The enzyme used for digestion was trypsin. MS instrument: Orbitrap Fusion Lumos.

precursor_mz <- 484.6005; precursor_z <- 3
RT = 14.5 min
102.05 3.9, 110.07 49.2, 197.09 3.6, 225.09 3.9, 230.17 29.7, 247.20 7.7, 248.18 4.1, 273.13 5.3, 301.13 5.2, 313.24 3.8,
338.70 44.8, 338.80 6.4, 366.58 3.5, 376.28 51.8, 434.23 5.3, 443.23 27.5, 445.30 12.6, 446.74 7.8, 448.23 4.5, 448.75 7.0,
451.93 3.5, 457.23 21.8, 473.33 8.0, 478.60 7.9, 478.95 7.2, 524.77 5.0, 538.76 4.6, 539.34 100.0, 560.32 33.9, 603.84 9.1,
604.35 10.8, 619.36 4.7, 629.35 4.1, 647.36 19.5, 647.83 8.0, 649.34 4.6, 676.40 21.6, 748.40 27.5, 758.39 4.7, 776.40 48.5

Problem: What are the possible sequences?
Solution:
#1 SK(+229.16)DSEHYK(+229.16), 99%

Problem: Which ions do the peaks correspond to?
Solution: E immonium at 102.05 | H immonium at 110.07 | intact tag at 230.17 | internal-HY-CO at 273.13 | internal-HY at 301.13 | y3²⁺ at 338.70 | y1 at 376.28 | b2 at 445.30 | y5²⁺ at 446.74 | b6-H2O²⁺ at 448.23 | b6²⁺ at 457.23 | p-H2O³⁺ at 478.60 | b7²⁺ at 538.76 | y2 at 539.34 | b3 at 560.32 | a4 at 619.36 | b4-H2O at 629.35 | b4 at 647.36 | y3 at 676.40 | a5 at 748.40 | b5-H2O at 758.39 | b5 at 776.40

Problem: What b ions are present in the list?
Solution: b2, b3, b4, b5, b6 and b7.